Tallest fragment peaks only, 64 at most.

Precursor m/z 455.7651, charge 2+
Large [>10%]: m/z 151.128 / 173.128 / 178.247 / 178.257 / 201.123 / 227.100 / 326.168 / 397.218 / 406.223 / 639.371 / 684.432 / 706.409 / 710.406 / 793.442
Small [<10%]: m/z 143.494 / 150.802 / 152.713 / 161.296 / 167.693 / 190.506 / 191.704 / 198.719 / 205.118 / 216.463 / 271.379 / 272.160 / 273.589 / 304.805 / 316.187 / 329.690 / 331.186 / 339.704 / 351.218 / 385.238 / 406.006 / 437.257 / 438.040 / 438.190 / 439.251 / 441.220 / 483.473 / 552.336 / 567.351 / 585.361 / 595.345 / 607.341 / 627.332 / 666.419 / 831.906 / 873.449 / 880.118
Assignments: y2 (205.118) | b3 (326.168) | b4 (439.251) | y6-18 (567.351) | y6 (585.361) | b6 (607.341) | b7 (706.409) | b8 (793.442)
Candidate: [Gln->pyro-Glu]-QLTIPAVSV, probability 95%
Modifications: cyclisation to pyroglutamate on the N-terminus; Chemical formula: C42H71N9O13; Monoisotopic mass: 909.5171 Da; Precursor error: -1.6 ppm; Matched intensity: 16%; Bonds covered: 5 of 8; Protein match: Zinc finger protein 40 (HIVEP1, P15822); Location: 2425-2433; Protein's organism: Homo sapiens; Order not fixed by the main ion series: Q1-T3, P5-A6

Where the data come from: Material from Homo sapiens was analysed. Sample details: strain: JY cell line. Protease: none. MS2 fragmentation method: CID.